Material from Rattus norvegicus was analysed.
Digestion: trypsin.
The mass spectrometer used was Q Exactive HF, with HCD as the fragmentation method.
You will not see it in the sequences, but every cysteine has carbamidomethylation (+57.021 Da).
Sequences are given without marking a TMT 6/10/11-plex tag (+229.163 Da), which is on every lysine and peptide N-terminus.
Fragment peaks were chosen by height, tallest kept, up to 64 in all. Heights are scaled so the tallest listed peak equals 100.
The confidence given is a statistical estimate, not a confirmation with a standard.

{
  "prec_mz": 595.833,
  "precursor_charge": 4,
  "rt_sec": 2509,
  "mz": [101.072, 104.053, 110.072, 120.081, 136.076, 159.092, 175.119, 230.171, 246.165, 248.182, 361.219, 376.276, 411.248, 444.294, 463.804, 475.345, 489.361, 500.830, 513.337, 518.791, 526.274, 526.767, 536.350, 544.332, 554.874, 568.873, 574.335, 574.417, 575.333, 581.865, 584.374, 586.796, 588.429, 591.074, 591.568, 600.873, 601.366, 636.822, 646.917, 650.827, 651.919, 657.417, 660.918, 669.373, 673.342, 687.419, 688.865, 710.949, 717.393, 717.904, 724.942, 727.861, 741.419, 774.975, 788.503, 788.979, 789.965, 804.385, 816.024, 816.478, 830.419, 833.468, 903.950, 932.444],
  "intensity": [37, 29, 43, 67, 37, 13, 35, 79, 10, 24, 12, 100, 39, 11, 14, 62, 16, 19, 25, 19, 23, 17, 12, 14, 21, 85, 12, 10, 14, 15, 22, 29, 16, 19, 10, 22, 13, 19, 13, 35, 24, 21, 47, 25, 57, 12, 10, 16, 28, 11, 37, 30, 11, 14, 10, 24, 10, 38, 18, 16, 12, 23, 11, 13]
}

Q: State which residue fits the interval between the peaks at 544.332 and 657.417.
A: The two peaks differ by 113.085; this matches leucine or isoleucine (L/I), residue mass 113.084.

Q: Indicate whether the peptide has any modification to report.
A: The answer is no.

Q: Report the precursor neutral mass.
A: The value is 2379.303 Da, the product of (m/z − 1.00728) and 4.

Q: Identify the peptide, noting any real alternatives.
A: VSGALIRPLPSQQMFDHVR [0.99]

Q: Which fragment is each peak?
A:
immonium Q: 101.072
immonium M: 104.053
immonium H: 110.072
immonium F: 120.081
y1: 175.119
intact tag: 230.171
y3: 411.248
b7 2+: 463.804
y4: 526.274
b4: 544.332
b9 2+: 568.873
b11-H2O 2+: 651.919
b5: 657.417
b11 2+: 660.918
y5: 673.342
b12 2+: 724.942
y12 2+: 727.861
b13 2+: 788.979
y6: 804.385
y7: 932.444

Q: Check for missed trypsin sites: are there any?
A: No missed cleavages.